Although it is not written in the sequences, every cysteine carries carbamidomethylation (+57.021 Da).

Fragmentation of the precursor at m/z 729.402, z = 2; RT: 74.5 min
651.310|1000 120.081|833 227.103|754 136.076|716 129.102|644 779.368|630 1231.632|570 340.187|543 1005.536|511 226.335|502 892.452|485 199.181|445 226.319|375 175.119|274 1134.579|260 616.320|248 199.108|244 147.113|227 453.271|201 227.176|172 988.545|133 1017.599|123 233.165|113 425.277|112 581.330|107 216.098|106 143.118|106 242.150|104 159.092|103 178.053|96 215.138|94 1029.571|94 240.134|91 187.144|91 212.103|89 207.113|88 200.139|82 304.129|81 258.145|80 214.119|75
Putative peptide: LLPELLQPYSER
Conf.: near certain, 99%
Bonds covered: 7 of 11 | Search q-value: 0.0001
Fragment ions:
651.310|1000(y5) 120.081|833(none) 227.103|754(PE internal) 136.076|716(Imm-Y) 129.102|644(none) 779.368|630(y6) 1231.632|570(y10) 340.187|543(LPE internal) 1005.536|511(y8) 226.335|502(none) 892.452|485(y7) 199.181|445(a2) 226.319|375(none) 175.119|274(y1) 1134.579|260(y9) 616.320|248(y10(2+)) 199.108|244(PE-CO internal) 147.113|227(none) 453.271|201(b4) 227.176|172(b2) 988.545|133(none) 1017.599|123(none) 233.165|113(none) 425.277|112(a4) 581.330|107(PELLQ internal) 216.098|106(none) 143.118|106(none) 242.150|104(LQ internal) 159.092|103(none) 178.053|96(none) 215.138|94(none) 1029.571|94(none) 240.134|91(none) 187.144|91(none) 212.103|89(none) 207.113|88(none) 200.139|82(none) 304.129|81(none) 258.145|80(none) 214.119|75(none)

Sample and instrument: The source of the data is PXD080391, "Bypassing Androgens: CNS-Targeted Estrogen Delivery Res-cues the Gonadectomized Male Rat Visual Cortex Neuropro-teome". The origin of the sample is Rattus norvegicus. Sample details: strain: Brown Norway; material: visual cortex. The digest was prepared with trypsin. Data were collected on Orbitrap Exploris 480.